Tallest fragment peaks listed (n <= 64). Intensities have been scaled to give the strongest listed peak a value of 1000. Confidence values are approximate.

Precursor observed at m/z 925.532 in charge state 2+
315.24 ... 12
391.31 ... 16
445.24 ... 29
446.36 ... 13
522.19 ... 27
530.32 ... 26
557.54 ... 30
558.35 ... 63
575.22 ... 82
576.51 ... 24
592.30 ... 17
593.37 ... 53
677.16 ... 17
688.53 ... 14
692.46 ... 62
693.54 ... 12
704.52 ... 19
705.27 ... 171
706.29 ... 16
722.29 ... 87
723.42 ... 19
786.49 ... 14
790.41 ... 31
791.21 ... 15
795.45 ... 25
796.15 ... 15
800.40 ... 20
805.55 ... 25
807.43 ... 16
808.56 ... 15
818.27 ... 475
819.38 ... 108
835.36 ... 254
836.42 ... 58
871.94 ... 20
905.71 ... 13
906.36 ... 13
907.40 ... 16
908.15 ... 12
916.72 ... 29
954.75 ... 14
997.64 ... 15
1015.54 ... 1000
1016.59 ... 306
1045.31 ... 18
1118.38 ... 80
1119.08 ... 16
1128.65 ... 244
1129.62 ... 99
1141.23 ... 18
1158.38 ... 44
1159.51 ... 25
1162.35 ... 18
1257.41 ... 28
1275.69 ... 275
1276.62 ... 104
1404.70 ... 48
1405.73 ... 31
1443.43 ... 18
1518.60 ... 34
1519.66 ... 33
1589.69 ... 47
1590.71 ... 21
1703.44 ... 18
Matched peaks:
- y4, 522.19
- y5 +A, 593.37
- y6 +V, 692.46
- y7 +I, 805.55
- y9 +PI, 1015.54
- y10 +I, 1128.65
- y11 +F, 1275.69
- y12 +E, 1404.70
- y14 +AN, 1589.69
- y14++, 795.45
- b5, 575.22
- b6 +F, 722.29
- b7 +I, 835.36
- b5-NH3, 558.35
- b6-NH3, 705.27
- b7-NH3, 818.27
- y6 iso1, 693.54
- b6-NH3 iso1, 706.29
- b6 iso1, 723.42
- b7-NH3 iso1, 819.38
- b7 iso1, 836.42
- y9 iso1, 1016.59
- y10 iso1, 1129.62
- y11 iso1, 1276.62
- y12 iso1, 1405.73
Plausible peptides: {"FIANEFIPIIVADFLK": "very high, 99%"}
Modified residues: none
Theoretical neutral mass: 1849.0390 Da
Matched intensity: 81%
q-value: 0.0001

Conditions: Organisms in this study: Bathymodiolus thermophilus and Bathymodiolus azoricus. Sample conditions: material: gill tissue. Peptides were generated by digestion with trypsin. Expect fragment mass errors of up to 0.5 m/z.